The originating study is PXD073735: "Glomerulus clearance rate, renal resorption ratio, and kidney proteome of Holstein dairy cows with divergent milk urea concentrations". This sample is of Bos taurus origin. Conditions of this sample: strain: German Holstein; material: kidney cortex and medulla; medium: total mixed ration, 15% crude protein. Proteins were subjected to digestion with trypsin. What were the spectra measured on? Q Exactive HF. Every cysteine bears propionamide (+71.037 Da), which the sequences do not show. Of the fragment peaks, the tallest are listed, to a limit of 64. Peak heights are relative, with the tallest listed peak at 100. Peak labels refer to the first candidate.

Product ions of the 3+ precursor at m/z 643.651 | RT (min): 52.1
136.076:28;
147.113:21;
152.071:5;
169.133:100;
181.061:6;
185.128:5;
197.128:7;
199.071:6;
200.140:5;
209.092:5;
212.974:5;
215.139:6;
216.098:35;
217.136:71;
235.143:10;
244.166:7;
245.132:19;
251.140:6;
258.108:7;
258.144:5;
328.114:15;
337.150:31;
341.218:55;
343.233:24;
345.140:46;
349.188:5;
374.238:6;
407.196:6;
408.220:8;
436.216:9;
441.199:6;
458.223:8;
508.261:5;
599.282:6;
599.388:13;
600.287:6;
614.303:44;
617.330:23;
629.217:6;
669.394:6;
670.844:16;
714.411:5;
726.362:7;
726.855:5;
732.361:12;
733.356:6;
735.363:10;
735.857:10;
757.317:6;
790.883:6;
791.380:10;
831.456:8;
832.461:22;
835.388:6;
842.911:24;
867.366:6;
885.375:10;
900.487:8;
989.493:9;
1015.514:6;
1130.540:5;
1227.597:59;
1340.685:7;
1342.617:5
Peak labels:
a_2	217.14
y_10	1227.60
internal-SQE	345.14
y_10^2	614.30
y_14^2	842.91
y_3	343.23
y_1	147.11
b_2	245.13
y_11^2	670.84
internal-PDD	328.11
y_5	599.39
y_12^2	735.36
y_13-NH3^2+i	791.38
internal-SQEL	458.22
y_7	900.49
y_11	1340.69
y_12-H2O^2	726.36
y_13-NH3^2	790.88
y_8	1015.51
internal-PDDWDK	757.32
internal-PDDWD	629.22
internal-LPDD	441.20
y_8^2	508.26
y_6	714.41
y_9	1130.54
y_12-NH3^2	726.86
ID: LMSQELPDDWDKQPVK
Estimated confidence: 99%
Other possibilities: none
Modified residues: none
Matched intensity: 47%
Backbone bonds with an ion: 11 of 15
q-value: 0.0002
From protein: Protein disulfide-isomerase (P4HB, P05307)
Residues: 357-372
Observed mass: 1927.931 Da
Residues the ladder does not order: L1-M2, S3-Q4, K12-Q13, P14-V15